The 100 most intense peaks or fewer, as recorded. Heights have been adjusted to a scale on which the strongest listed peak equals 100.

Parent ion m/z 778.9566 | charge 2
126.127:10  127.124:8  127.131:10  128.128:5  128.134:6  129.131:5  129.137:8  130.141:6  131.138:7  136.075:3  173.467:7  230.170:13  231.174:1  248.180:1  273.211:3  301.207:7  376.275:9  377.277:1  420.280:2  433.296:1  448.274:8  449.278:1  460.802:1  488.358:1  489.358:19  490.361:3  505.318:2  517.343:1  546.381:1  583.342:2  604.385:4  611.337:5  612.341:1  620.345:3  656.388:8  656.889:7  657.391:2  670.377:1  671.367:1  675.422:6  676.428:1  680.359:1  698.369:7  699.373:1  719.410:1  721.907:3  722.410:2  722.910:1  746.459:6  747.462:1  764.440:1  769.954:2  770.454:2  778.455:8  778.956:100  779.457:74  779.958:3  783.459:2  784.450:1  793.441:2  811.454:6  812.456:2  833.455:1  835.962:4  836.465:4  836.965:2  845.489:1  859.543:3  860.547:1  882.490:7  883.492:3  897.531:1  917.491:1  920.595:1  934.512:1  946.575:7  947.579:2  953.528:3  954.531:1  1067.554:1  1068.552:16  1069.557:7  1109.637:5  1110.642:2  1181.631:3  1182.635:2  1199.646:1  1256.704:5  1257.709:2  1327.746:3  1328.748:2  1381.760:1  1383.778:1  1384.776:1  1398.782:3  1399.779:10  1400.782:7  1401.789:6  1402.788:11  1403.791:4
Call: [TMT6plex]-AFYSLAADIK[TMT6plex]
Assignment confidence: 99%
Mods: a TMT 6/10/11-plex tag on the N-terminus and a TMT 6/10/11-plex tag on K10 | Intensity explained: 79% | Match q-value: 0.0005
Explained peaks: [(376.28, "y1"), (489.36, "y2"), (604.39, "y3"), (675.42, "y4"), (746.46, "y5"), (859.54, "y6"), (946.58, "y7"), (1109.64, "y8"), (1256.70, "y9"), (301.21, "b1"), (448.27, "b2"), (611.34, "b3"), (698.37, "b4"), (811.45, "b5"), (882.49, "b6"), (953.53, "b7"), (1068.55, "b8"), (1181.63, "b9"), (620.35, "y9-NH3²⁺"), (680.36, "b4-H2O"), (793.44, "b5-H2O"), (273.21, "a1"), (420.28, "a2"), (583.34, "a3"), (670.38, "a4"), (783.46, "a5"), (769.95, "parent-H2O²⁺"), (778.96, "parent²⁺"), (136.08, "Imm-Y"), (230.17, "intact tag"), (126.13, "reporter ion"), (127.12, "reporter ion"), (127.13, "reporter ion"), (128.13, "reporter ion"), (128.13, "reporter ion"), (129.13, "reporter ion"), (129.14, "reporter ion"), (130.14, "reporter ion"), (131.14, "reporter ion"), (231.17, "intact tag 13C"), (377.28, "y1 13C"), (449.28, "b2 13C"), (490.36, "y2 13C"), (612.34, "b3 13C"), (676.43, "y4 13C"), (699.37, "b4 13C"), (747.46, "y5 13C"), (770.45, "parent-H2O²⁺ 13C"), (779.46, "parent²⁺ 13C"), (779.96, "parent²⁺ 13C2"), (812.46, "b5 13C"), (860.55, "y6 13C"), (883.49, "b6 13C"), (947.58, "y7 13C"), (954.53, "b7 13C"), (1069.56, "b8 13C"), (1110.64, "y8 13C"), (1182.64, "b9 13C"), (1257.71, "y9 13C")]

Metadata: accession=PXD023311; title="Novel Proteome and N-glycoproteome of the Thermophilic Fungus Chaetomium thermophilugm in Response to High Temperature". The analysed material came from Thermochaetoides thermophila. Conditions of this sample: strain: CGMCC 3.17990; material: mycelium; medium: CCM medium; time: 3 days growth; temperature: 30, 50 and 55 °C mixed in one TMT set; fraction: 16. Digestion enzyme: trypsin. Run on Q Exactive Plus, fragmented with HCD.